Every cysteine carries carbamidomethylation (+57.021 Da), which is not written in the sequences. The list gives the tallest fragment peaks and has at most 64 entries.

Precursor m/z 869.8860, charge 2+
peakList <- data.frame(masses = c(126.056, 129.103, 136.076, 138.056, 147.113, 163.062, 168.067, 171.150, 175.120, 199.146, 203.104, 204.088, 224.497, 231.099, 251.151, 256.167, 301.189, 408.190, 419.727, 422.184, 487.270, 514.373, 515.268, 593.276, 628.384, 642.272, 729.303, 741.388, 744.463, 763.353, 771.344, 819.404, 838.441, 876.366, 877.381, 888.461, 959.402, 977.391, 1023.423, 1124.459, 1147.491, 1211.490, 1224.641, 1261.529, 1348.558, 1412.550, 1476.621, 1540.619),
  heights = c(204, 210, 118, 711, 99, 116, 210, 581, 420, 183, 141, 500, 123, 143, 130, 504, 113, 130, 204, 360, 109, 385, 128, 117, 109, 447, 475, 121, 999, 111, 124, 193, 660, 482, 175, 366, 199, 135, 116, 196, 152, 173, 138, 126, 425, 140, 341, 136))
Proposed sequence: VVGASNSTM(ox)FSGYSCR 99%
Intensity explained: 42%
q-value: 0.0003
Neutral mass: 1737.757 Da
Residues whose order the peaks leave open: S5-N6, T8-M9, G12-Y13, S14-C15
Ions assigned:
m/z 175.120: y1
m/z 422.184: y3
m/z 642.272: y5
m/z 729.303: y6
m/z 876.366: y7
m/z 1124.459: y9
m/z 1211.490: y10
m/z 1412.550: y12
m/z 1540.619: y14
m/z 199.146: b2
m/z 256.167: b3
m/z 1147.491: y10-CH4SO
m/z 1261.529: y11-CH4SO
m/z 1348.558: y12-CH4SO
m/z 1476.621: y14-CH4SO
m/z 171.150: a2
m/z 136.076: immonium Y

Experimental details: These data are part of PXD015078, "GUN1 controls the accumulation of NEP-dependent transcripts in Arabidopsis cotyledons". Biological source: Arabidopsis thaliana. Experimental condition: strain: Col-0; genotype: wild type; material: seedlings (cotyledons); treatment: lincomycin; time: 6 days after sowing; extract: soluble protein fraction. Enzyme used for proteolysis: trypsin. Spectra were acquired on Q Exactive.